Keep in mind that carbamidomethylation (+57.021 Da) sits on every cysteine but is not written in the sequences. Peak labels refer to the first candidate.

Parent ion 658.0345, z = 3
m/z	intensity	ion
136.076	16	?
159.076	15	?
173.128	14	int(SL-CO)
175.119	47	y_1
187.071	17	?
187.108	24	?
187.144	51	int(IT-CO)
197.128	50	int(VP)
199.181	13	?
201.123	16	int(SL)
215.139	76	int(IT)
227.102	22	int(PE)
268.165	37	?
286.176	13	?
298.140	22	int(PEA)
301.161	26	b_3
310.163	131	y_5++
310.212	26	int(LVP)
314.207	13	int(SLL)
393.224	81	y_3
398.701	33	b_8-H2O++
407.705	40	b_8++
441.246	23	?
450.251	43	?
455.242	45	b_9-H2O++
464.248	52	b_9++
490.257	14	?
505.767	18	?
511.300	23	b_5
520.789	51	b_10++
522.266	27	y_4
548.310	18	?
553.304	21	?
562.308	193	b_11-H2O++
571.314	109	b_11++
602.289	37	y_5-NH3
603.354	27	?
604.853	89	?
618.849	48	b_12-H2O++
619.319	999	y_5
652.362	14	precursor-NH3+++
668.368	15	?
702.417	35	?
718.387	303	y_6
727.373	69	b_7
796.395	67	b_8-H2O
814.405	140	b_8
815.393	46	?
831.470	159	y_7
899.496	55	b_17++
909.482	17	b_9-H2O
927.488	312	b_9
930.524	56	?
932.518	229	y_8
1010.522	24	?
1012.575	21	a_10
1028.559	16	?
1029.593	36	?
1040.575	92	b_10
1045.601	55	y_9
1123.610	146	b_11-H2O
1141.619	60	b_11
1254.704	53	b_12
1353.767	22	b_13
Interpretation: SGRPITDSLLTLVPEAFR (confidence 0.99)
Formula: C88H146N24O27 | Calculated mass: 1971.0789 Da

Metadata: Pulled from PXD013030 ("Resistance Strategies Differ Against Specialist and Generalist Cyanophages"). The sample: organism: Synechococcus; treatment: cyanophage infection. Proteins were cut into peptides with trypsin. Mass spectrometer: Q Exactive. Fragmentation method: HCD.